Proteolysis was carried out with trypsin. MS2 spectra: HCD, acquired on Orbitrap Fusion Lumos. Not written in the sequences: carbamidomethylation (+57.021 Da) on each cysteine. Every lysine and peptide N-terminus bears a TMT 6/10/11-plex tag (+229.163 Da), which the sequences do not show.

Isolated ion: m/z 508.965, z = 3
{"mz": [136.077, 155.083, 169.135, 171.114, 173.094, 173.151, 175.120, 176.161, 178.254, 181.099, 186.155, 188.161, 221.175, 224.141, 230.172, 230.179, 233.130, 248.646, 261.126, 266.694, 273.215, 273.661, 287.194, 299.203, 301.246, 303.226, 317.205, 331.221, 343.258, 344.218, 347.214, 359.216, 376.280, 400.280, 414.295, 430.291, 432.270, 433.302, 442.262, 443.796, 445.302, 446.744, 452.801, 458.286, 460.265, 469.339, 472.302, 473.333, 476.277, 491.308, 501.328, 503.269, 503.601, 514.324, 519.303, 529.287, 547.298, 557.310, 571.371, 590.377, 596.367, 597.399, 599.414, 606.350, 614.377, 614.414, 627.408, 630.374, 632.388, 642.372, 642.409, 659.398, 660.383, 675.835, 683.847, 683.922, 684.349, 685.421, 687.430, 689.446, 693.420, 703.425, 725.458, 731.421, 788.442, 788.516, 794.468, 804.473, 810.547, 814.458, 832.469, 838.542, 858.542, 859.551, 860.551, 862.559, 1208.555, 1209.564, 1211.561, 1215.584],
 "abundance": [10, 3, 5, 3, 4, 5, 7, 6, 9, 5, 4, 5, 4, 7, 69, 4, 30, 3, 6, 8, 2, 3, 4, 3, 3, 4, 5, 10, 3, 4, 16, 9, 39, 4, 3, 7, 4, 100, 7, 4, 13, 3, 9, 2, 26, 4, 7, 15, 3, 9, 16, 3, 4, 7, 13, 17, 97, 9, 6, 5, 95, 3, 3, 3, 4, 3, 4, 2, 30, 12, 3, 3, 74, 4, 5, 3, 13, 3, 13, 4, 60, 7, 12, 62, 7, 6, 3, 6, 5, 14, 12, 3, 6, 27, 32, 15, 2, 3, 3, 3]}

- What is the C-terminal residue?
  Residue: lysine (K).

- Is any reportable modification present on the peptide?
  Modifications to report: none.

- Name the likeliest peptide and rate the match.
  1. TESIATPYGK	0.99

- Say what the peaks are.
  immonium Y at 136.077, int. AT-H2O at 155.083, int. AT at 173.094, cleaved tag at 230.172, int. PY-CO at 233.130, int. PY at 261.126, a1 at 303.226, b1 at 331.221, y4++ at 347.214, y1 at 376.280, a2 at 432.270, y2 at 433.302, b2 at 460.265, a3 at 519.303, b3-H2O at 529.287, b3 at 547.298, y3 at 596.367, a4 at 632.388, b4-H2O at 642.372, b4 at 660.383, y4 at 693.420, a5 at 703.425, b5 at 731.421, y5 at 794.468, a6 at 804.473, b6-H2O at 814.458, b6 at 832.469

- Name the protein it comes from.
  Probable 6-oxopurine nucleoside phosphorylase (Dhaf_3766, B8FRM2), residues 17 to 26.

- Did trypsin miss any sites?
  There are none.